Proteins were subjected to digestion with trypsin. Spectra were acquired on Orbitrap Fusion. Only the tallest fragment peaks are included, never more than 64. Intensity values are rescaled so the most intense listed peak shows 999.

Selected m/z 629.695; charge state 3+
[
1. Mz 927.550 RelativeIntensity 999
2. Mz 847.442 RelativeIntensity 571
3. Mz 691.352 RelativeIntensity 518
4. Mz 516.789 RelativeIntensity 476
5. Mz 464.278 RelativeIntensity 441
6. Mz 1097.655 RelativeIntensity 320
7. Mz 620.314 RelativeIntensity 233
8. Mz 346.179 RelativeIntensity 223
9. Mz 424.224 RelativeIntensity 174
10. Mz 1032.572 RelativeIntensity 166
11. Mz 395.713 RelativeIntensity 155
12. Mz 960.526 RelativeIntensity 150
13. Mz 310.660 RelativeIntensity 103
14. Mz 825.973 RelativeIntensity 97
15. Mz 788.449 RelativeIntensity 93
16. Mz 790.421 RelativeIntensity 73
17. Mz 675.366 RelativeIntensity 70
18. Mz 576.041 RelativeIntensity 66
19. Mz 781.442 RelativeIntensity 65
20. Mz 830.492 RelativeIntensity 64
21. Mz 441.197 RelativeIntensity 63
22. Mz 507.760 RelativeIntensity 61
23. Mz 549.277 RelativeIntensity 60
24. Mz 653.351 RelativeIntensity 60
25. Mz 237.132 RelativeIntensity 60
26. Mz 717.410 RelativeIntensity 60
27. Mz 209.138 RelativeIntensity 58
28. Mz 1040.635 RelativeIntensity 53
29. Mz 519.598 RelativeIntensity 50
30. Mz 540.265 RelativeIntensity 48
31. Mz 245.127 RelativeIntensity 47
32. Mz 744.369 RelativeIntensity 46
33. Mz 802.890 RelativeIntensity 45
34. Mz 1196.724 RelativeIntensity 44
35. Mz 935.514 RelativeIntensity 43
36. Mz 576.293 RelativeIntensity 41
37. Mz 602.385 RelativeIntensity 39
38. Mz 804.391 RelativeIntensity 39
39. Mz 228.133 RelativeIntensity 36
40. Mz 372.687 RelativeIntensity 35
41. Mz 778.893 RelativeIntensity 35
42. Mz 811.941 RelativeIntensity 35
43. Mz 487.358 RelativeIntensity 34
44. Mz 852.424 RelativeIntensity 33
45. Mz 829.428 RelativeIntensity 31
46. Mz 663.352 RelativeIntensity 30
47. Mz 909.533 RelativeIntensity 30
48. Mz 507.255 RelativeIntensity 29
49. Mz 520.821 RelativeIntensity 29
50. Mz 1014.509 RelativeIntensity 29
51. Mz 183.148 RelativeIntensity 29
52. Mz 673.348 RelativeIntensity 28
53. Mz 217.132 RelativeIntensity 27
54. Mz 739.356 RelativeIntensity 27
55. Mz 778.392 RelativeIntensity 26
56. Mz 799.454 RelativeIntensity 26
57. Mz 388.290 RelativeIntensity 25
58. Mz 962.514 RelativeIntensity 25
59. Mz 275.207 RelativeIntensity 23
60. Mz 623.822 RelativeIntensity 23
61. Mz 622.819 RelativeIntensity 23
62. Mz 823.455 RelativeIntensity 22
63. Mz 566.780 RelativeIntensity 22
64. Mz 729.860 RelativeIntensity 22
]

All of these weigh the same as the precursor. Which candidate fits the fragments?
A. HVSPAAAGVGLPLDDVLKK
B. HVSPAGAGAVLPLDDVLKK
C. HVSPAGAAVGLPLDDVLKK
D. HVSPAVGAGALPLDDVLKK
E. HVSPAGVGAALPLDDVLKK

It's C: HVSPAGAAVGLPLDDVLKK.

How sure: 99%
Fragment annotation:
m/z 275.207: y2
m/z 388.290: y3
m/z 487.358: y4
m/z 602.385: y5
m/z 717.410: y6
m/z 830.492: y7
m/z 927.550: y8
m/z 464.278: y8++
m/z 1040.635: y9
m/z 520.821: y9++
m/z 1097.655: y10
m/z 1196.724: y11
m/z 825.973: y17++
m/z 237.132: b2
m/z 549.277: b6
m/z 620.314: b7
m/z 310.660: b7++
m/z 691.352: b8
m/z 346.179: b8++
m/z 790.421: b9
m/z 395.713: b9++
m/z 847.442: b10
m/z 424.224: b10++
m/z 960.526: b11
m/z 909.533: y8-H2O
m/z 829.428: b10-H2O
m/z 209.138: a2
m/z 663.352: a8
m/z 228.133: int AVG
m/z 441.197: int PLDD
m/z 540.265: int PLDDV
m/z 653.351: int PLDDVL